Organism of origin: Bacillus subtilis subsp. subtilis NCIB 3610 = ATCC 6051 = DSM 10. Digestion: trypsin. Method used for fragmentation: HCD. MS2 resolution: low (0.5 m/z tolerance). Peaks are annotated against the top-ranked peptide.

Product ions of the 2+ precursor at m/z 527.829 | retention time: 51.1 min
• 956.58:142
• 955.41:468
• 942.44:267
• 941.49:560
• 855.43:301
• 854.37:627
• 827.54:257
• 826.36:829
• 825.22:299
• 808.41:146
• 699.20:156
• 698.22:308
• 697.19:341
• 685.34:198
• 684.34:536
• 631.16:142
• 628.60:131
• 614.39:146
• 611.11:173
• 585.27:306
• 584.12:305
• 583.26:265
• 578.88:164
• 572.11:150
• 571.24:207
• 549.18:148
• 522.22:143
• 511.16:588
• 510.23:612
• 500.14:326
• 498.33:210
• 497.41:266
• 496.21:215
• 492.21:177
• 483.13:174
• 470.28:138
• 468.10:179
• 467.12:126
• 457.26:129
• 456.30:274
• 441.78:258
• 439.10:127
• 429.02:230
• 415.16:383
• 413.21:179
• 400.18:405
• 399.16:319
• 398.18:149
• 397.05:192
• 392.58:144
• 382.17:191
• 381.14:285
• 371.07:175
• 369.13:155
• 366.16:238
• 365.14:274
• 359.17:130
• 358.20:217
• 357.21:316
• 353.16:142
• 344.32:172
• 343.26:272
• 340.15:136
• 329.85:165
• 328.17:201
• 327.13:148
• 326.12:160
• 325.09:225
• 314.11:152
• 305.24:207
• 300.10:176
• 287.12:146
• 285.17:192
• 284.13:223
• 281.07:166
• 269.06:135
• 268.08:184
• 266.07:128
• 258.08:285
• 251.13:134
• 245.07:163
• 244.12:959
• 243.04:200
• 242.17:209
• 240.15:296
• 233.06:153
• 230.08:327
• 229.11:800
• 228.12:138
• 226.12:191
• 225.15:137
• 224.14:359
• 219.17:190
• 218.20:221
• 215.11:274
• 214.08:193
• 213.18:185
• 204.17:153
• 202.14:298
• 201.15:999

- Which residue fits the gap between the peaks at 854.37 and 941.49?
  Observed 87.12, residue mass 87.03, matched to serine (S).

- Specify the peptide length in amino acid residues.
  The peptide has 10 residues.

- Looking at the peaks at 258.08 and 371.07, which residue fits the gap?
  Gap: 112.99 | Match: leucine or isoleucine (L/I) | Residue mass: 113.08

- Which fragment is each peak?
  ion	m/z
y2 +PK	244.12
y3 +I	357.21
y4 +V	456.30
y5 +D	571.24
y6 +L	684.34
y7++ +L	399.16
y8 +G	854.37
y9 +S	941.49
b2 +LS	201.15
b3 +G	258.08
b4 +L	371.07
y2-H2O	226.12
y3-NH3	340.15
b3-H2O	240.15
b4-H2O	353.16
y6 13C	685.34
y8 13C	855.43
y9 13C	942.44

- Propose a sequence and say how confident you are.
  LSGLLDVIPK
Posterior probability: 0.99

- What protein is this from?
  Putative pyruvyl transferase EpsO (epsO, P71065), residues 14 to 23.

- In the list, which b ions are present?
  b2, b3 and b4.